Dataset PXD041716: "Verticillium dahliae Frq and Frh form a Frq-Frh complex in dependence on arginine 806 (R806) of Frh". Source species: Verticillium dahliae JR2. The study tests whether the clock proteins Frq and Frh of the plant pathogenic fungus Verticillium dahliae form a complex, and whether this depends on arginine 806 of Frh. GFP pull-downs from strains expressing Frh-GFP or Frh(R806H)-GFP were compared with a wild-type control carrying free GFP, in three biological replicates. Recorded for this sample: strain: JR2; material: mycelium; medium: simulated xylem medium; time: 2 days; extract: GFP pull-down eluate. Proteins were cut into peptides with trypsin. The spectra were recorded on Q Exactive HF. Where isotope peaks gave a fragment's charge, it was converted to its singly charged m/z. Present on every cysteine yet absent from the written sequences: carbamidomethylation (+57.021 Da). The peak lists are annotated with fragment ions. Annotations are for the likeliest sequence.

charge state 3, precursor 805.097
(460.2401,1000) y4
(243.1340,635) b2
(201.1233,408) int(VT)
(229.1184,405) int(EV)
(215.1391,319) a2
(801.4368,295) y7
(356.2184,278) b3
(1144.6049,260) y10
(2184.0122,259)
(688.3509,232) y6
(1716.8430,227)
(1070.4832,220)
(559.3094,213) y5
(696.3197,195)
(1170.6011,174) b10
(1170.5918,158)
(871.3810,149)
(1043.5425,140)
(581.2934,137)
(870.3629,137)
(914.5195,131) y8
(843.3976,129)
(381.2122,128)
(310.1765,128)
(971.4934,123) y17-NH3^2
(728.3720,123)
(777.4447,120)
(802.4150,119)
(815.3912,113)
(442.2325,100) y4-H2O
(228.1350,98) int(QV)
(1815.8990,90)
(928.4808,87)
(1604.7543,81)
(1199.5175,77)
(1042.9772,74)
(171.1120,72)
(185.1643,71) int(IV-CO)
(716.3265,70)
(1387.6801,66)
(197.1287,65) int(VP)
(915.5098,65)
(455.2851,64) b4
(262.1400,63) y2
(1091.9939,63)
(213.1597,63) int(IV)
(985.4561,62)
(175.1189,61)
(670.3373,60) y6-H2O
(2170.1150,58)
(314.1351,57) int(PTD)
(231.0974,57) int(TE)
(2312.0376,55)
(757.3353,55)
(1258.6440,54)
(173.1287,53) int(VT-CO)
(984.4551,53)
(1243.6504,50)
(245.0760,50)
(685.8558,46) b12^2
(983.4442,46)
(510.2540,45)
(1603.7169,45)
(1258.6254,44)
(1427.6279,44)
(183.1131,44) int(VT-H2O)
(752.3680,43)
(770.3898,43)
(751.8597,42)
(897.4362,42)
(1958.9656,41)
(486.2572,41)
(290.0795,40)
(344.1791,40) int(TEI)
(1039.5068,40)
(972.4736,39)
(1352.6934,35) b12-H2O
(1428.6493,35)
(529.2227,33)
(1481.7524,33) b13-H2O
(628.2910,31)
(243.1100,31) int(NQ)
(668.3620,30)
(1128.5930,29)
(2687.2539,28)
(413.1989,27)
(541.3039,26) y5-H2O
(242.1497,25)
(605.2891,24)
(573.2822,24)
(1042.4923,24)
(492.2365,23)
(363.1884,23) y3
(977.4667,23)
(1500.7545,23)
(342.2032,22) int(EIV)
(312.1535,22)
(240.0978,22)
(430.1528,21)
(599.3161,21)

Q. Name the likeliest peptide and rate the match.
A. LEIVSEKENQVTEILEVPTDK (confidence 99%)

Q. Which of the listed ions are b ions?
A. b2, b3, b4, b10 and b12.

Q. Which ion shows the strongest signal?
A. m/z 460.2401 is due to y4, that is, the last 4 residues (PTDK), charge 1+.

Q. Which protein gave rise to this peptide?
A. K Homology domain-containing protein (VDGE_05524, A0A444RT57), residues 1001 to 1021; the same sequence is also encoded elsewhere (other genes: 1).

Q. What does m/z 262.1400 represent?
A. The annotation at m/z 262.1400 is y2, which stands for the last 2 residues (DK), charge 1+.